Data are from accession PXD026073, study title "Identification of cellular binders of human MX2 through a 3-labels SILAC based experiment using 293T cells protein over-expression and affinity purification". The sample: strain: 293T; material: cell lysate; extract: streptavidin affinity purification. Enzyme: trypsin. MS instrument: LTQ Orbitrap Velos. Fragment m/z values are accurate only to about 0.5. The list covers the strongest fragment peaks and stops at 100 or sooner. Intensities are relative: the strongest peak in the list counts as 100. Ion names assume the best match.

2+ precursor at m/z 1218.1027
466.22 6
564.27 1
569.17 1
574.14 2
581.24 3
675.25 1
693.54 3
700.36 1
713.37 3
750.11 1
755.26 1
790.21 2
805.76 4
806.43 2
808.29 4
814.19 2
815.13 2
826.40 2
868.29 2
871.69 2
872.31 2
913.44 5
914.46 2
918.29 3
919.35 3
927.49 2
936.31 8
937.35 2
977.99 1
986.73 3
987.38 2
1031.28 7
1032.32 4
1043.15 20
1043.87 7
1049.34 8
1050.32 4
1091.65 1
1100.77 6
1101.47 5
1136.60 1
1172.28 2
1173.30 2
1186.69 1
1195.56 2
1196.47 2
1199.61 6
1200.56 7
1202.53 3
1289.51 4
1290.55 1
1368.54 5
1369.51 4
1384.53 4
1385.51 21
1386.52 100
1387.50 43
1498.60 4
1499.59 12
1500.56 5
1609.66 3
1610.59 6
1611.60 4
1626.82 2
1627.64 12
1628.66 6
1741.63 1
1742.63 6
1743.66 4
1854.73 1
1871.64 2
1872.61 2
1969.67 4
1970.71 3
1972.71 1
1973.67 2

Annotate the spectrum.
{"y4": 466.22, "y5": 581.24, "y6": 713.37, "b7-H2O": 790.21, "y14++": 814.19, "y7": 826.40, "y8": 913.44, "y8 13C": 914.46, "b8-H2O": 918.29, "b9-H2O": 1031.28, "y18++": 1043.15, "b9": 1049.34, "b9 13C": 1050.32, "y10": 1202.53, "y11": 1289.51, "y11 13C": 1290.55, "y12-H2O": 1368.54, "y12": 1386.52, "y12 13C": 1387.50, "y13": 1499.59, "y13 13C": 1500.56, "y14-NH3": 1610.59, "y14-NH3 13C": 1611.60, "y14": 1627.64, "y14 13C": 1628.66, "y15": 1742.63, "y15 13C": 1743.66, "y16": 1871.64, "y16 13C": 1872.61, "b17": 1969.67, "b17 13C": 1970.71}

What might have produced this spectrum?
YADLTEDQLPSC[Carbamidomethyl]ESLK[Label:2H(4)]DTIAR[Label:13C(6)] (confident)

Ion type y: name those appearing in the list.
y4, y5, y6, y7, y8, y10, y11, y12, y13, y14, y15, y16 and y18.

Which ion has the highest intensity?
At m/z 1386.52: y12, corresponding to the last 12 residues (PSCESLKDTIAR), charge 1+.